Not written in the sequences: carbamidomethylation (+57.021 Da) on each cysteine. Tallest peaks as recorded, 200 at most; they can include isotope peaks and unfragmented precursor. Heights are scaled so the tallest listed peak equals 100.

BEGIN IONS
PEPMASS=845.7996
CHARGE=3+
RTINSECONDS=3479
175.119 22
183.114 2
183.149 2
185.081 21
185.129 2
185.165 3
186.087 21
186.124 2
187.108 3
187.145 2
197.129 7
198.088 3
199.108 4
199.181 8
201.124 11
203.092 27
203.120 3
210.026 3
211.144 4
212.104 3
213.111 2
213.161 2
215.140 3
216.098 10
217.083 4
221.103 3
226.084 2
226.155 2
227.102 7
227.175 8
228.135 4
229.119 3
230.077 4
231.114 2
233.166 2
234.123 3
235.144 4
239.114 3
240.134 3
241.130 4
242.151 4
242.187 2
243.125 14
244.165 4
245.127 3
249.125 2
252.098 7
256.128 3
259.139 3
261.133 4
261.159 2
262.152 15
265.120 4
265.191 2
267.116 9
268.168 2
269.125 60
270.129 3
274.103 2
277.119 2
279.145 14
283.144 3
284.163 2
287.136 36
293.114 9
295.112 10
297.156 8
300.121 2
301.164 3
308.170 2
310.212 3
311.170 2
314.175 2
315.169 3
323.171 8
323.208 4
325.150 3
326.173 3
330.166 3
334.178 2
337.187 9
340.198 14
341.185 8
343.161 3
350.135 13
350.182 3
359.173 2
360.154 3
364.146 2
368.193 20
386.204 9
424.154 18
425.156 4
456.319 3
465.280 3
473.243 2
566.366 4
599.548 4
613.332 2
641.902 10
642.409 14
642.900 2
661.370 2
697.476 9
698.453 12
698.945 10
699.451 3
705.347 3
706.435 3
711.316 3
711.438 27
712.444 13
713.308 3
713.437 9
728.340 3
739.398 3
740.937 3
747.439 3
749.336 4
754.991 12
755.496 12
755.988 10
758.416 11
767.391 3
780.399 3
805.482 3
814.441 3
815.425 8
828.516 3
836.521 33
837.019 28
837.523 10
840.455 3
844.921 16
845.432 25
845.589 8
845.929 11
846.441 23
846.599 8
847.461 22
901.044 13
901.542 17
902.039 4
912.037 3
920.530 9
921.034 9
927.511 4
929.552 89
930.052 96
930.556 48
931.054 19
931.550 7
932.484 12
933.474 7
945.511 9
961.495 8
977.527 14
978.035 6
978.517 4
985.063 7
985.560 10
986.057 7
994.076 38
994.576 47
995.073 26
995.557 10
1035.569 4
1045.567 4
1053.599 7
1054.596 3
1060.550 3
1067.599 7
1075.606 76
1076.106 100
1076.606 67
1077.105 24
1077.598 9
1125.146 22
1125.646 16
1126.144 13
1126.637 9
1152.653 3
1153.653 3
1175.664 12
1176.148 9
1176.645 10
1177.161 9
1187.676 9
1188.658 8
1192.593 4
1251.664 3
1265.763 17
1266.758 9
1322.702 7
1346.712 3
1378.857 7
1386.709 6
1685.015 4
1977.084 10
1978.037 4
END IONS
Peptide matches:
1. ANTVYEGEYLLGTSIARPLIAKR [almost certain, 99%]
Modified residues: none; Formula: C114H187N31O34; Precursor error: -3.4 ppm; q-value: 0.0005; Order not fixed by the main ion series: A1-N2, G12-R17, P18-K22
Fragment ions:
175.119 y1
183.114 int. TV-H2O
183.149 int. PL-CO
185.129 int. IA
186.087 b2
198.088 int. NT-H2O
199.181 int. LL-CO
201.124 int. TV
211.144 int. PL
216.098 int. NT
227.175 int. LL
259.139 a3
265.120 int. YE-CO
269.125 b3-H2O
270.129 b3-H2O isotope
287.136 b3
293.114 int. YE
297.156 int. NTV-H2O
315.169 int. NTV
350.135 int. YEG
368.193 b4-H2O
386.204 b4
641.902 y12^2+
642.409 y12^2+ isotope
697.476 y6
698.453 y13^2+
754.991 y14^2+
755.496 y14^2+ isotope
836.521 y15^2+
837.019 y15^2+ isotope
837.523 y15^2+ 2nd isotope
901.044 y16^2+
901.542 y16^2+ isotope
902.039 y16^2+ 2nd isotope
929.552 y17^2+
930.052 y17^2+ isotope
930.556 y17^2+ 2nd isotope
931.054 y17^2+ 3rd isotope
985.063 y18-H2O^2+
985.560 y18-NH3^2+
986.057 y18-NH3^2+ isotope
994.076 y18^2+
994.576 y18^2+ isotope
995.073 y18^2+ 2nd isotope
1075.606 y19^2+
1076.106 y19^2+ isotope
1076.606 y19^2+ 2nd isotope
1077.105 y19^2+ 3rd isotope
1125.146 y20^2+
1125.646 y20^2+ isotope
1126.144 y20^2+ 2nd isotope
1126.637 y20^2+ 3rd isotope
1175.664 y21^2+
1265.763 y12-NH3
1266.758 y12-NH3 isotope
1378.857 y13-NH3

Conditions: Proteins were digested with trypsin. These are HCD spectra acquired on Q Exactive HF.